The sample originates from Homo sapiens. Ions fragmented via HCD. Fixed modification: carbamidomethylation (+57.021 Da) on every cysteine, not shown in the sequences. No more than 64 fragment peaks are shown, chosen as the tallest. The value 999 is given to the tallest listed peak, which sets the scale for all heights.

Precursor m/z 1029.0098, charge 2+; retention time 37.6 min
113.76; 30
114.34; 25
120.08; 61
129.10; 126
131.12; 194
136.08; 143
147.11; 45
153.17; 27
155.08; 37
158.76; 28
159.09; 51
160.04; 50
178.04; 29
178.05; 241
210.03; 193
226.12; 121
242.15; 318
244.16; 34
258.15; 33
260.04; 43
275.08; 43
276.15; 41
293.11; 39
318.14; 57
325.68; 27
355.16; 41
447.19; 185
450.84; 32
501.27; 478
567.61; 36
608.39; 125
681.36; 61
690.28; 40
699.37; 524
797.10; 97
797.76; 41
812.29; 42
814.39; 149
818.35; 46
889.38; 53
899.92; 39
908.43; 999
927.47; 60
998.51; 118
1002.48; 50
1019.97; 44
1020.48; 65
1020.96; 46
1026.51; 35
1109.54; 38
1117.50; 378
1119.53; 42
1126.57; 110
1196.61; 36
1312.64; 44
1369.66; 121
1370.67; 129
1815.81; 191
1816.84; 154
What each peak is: y1 = 147.11, y2 = 276.15, y4 = 501.27, y6 = 699.37, y7 = 814.39, y8 = 927.47, y9 = 998.51, y10 = 1126.57, y11 = 1312.64, y12 = 1369.66, y16^2 = 908.43, b2 = 242.15, y1-H2O = 129.10, y2-H2O = 258.15, y6-H2O = 681.36, y10-NH3 = 1109.54, y16-NH3^2 = 899.92, prec-NH3^2 = 1020.48, int(PG) = 155.08, int(QP) = 226.12, int(YE) = 293.11, int(PGY) = 318.14, int(PQE) = 355.16, int(PGYE) = 447.19, int(PGYEGW) = 690.28, immonium Y = 136.08, immonium W = 159.09, y12+i = 1370.67
Assignment: LQPGYEGWQALDPTPQEK
How sure: firm
Next best: none
Precursor error: +7.2 ppm
Residues the ladder does not order: L1-Q2, P3-E6, P13-T14, P15-Q16